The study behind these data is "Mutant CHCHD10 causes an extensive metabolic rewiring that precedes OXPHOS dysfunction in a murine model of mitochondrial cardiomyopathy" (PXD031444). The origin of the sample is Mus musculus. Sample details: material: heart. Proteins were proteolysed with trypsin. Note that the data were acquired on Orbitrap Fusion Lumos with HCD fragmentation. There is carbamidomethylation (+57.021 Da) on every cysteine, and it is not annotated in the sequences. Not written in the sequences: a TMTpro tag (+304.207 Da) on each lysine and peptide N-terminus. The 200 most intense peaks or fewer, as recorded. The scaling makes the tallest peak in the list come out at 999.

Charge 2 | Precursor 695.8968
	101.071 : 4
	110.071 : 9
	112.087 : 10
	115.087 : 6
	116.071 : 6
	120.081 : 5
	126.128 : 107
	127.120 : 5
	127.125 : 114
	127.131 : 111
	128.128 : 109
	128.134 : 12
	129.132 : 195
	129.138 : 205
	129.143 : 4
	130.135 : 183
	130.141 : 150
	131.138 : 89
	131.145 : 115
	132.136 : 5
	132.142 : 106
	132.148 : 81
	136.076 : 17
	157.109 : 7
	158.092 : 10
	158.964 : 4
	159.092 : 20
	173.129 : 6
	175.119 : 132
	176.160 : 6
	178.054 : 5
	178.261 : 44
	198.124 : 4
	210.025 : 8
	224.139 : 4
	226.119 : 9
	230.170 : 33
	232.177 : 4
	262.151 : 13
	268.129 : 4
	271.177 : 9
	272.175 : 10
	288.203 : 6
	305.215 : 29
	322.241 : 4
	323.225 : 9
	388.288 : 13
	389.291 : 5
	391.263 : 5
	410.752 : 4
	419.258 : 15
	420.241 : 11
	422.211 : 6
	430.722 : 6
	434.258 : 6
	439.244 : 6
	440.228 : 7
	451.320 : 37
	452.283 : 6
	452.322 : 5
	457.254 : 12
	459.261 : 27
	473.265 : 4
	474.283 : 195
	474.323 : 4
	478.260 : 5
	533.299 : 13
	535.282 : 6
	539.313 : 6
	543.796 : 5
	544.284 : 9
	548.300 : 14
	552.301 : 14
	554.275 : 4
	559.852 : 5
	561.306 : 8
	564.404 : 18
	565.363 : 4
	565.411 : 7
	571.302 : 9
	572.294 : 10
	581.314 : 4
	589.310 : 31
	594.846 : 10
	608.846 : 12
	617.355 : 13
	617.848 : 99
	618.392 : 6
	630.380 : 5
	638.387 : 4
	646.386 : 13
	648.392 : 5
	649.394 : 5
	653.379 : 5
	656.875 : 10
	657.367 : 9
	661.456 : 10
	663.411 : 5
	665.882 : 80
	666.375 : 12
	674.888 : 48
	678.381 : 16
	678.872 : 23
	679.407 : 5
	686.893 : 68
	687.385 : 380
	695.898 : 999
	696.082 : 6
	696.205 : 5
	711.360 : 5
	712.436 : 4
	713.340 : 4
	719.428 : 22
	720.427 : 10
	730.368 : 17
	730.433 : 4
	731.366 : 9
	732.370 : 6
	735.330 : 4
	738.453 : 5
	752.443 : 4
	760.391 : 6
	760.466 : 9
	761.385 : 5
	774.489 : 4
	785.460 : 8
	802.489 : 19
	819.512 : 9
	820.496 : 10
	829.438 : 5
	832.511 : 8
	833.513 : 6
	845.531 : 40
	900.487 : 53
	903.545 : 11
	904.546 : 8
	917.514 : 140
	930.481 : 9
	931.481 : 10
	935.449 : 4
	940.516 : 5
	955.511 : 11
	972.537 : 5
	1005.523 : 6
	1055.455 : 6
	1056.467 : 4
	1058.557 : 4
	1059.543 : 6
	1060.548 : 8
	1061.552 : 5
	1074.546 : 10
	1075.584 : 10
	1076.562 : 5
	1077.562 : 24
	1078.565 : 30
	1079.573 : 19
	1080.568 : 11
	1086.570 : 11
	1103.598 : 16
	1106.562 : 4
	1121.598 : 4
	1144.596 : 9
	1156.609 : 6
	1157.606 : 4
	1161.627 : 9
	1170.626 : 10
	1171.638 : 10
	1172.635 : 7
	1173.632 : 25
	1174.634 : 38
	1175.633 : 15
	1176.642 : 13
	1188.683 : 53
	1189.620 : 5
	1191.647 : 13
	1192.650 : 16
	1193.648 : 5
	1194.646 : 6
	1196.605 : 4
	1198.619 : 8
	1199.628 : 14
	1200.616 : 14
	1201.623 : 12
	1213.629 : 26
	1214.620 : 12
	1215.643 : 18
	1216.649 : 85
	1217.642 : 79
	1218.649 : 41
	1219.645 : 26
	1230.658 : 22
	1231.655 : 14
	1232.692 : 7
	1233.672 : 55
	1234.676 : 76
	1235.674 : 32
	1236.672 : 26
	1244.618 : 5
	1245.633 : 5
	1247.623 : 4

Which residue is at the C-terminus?
Arginine, symbol R.

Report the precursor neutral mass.
Using (m/z − 1.00728) × 2, the mass is 1389.779 Da.

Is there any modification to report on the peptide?
No, nothing to report.

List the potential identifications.
NNLRDWLR
P(correct): 0.99

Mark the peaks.
112.087	imm. R-NH3
126.128	tag reporter
127.120	tag reporter
127.125	tag reporter
127.131	tag reporter
128.128	tag reporter
128.134	tag reporter
129.132	tag reporter
129.138	tag reporter
129.143	tag reporter
130.135	tag reporter
130.141	tag reporter
131.138	tag reporter
131.145	tag reporter
132.136	tag reporter
132.142	tag reporter
132.148	tag reporter
157.109	y1-H2O
158.092	y1-NH3
159.092	imm. W
175.119	y1
271.177	y2-NH3
288.203	y2
305.215	cleaved tag
391.263	a1
419.258	b1
457.254	y3-NH3
459.261	b5++
474.283	y3
478.260	y7-NH3++
533.299	b2
552.301	b6++
571.302	y4-H2O
589.310	y4
608.846	b7++
618.392	a3
646.386	b3
686.893	precursor-H2O++
687.385	precursor-NH3++
695.898	precursor++
774.489	a4
785.460	b4-NH3
802.489	b4
900.487	b5-NH3
917.514	b5
955.511	y7-NH3
972.537	y7
1086.570	b6-NH3
1103.598	b6

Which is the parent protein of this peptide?
Large ribosomal subunit protein eL22 (Rpl22, P67984), residues 94 to 101; it is shared, with other genes numbering 1.

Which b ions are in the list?
b1, b2, b3, b4, b5, b6 and b7.

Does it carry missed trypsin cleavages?
Yes; the enzyme missed 1, after R4.